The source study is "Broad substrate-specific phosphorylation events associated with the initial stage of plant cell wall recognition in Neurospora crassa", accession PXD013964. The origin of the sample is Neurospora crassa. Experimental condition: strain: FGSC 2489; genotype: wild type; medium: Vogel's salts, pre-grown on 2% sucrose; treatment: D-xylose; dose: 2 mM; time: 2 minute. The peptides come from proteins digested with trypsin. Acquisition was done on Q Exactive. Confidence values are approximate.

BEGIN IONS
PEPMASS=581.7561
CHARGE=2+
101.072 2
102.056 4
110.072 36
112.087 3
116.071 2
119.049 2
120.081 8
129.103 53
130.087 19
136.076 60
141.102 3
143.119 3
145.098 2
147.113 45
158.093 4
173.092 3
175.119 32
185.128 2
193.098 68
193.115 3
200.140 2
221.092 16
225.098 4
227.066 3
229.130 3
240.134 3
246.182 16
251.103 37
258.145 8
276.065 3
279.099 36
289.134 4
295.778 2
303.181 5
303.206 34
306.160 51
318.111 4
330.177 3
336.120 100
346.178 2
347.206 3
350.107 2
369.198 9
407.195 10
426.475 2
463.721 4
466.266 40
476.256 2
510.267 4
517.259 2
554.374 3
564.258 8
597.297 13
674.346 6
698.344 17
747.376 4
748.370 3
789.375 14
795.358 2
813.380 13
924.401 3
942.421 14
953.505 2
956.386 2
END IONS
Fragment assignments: 102.056: immonium E | 112.087: immonium R-17 | 136.076: immonium Y | 158.093: y1-17 | 175.119: y1 | 193.098: a2 | 221.092: b2 | 229.130: y2-17 | 330.177: y3-17 | 347.206: y3 | 407.195: y7^2+ | 510.267: y4 | 597.297: y5 | 698.344: y6 | 795.358: y7-18 | 813.380: y7 | 924.401: y8-18 | 942.421: y8
Interpretation: GYEDTSYTAR (confidence 0.99)
Mods: none; Calculated monoisotopic mass: 1161.4938 Da; Error: +3.3 ppm; Share of listed intensity explained: 31%; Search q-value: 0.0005; Protein: CobW domain-containing protein (NCU03781, Q1K7A1); Stretches of unproven order: G1-Y2, T8-A9